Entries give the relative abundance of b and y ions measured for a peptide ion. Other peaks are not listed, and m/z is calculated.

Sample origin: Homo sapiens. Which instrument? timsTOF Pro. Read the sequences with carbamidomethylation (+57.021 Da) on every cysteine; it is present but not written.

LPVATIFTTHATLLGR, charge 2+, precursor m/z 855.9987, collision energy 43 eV
211.144	68	b2
310.213	96	b3
345.224	39	y3
381.250	42	b4
458.309	64	y4
482.297	100	b5
559.356	67	y5
595.381	45	b6
630.393	71	y6
742.450	51	b7
767.452	80	y7
843.497	31	b8
868.500	57	y8
969.548	55	y9
1081.604	55	b10
1116.616	44	y10
1152.641	21	b11
1229.700	33	y11
1330.748	69	y12
1401.785	27	y13
1500.853	10	y14

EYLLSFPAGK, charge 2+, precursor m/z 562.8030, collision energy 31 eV
372.224	70	y4
519.293	40	y5
606.313	39	b5
606.325	100	y6
719.409	66	y7
832.493	34	y8

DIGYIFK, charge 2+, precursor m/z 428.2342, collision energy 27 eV
294.181	100	y2
407.265	59	y3
570.329	64	y4
627.350	52	y5
740.434	47	y6

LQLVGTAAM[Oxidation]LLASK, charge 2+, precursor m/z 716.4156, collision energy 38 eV
234.145	52	y2
242.150	96	b2
305.182	77	y3
355.234	85	b3
418.266	85	y4
454.302	45	b4
511.324	49	b5
531.350	50	y5
612.372	53	b6
678.385	42	y6
749.423	74	y7
820.460	18	y8
921.507	39	y9
978.529	100	y10
1014.565	21	b10
1077.597	30	y11
1127.649	9	b11
1190.681	38	y12

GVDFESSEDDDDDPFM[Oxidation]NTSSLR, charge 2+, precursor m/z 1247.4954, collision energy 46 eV
462.267	77	y4
548.235	55	b5
563.315	100	y5
851.342	66	b8
966.369	82	b9

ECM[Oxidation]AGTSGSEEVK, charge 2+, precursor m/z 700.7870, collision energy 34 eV
246.181	35	y2
290.081	48	b2
375.224	20	y3
437.116	64	b3
504.266	41	y4
508.153	50	b4
565.174	20	b5
591.298	81	y5
648.320	11	y6
666.222	41	b6
735.352	100	y7
836.400	62	y8
893.421	81	y9
897.308	40	b9
964.458	34	y10

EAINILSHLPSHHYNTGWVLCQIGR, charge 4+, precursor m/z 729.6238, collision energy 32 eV
232.140	36	y2
314.171	24	b3
317.160	20	y5²⁺
345.224	32	y3
373.703	58	y6²⁺
423.237	19	y7²⁺
428.214	18	b4
473.283	40	y4
516.276	20	y8²⁺
541.298	12	b5
633.314	100	y5
654.382	28	b6
741.414	19	b7
746.398	91	y6
845.466	25	y7
863.937	8	b15²⁺
914.439	10	y15²⁺
914.460	19	b16²⁺
942.971	9	b17²⁺
962.965	8	y16²⁺
991.557	19	b9
1031.546	8	y8
1036.011	36	b18²⁺
1085.545	24	b19²⁺
1088.567	22	y9
1142.087	22	b20²⁺
1189.615	17	y10
1303.658	9	y11

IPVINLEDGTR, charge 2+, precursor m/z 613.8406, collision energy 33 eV
211.144	26	b2
310.213	47	b3
333.188	41	y3
423.297	20	b4
448.215	19	y4
537.340	14	b5
577.258	18	y5
650.424	9	b6
690.342	32	y6
779.466	4	b7
804.385	100	y7
894.493	5	b8
917.469	63	y8
951.515	10	b9
1016.537	24	y9
1113.590	12	y10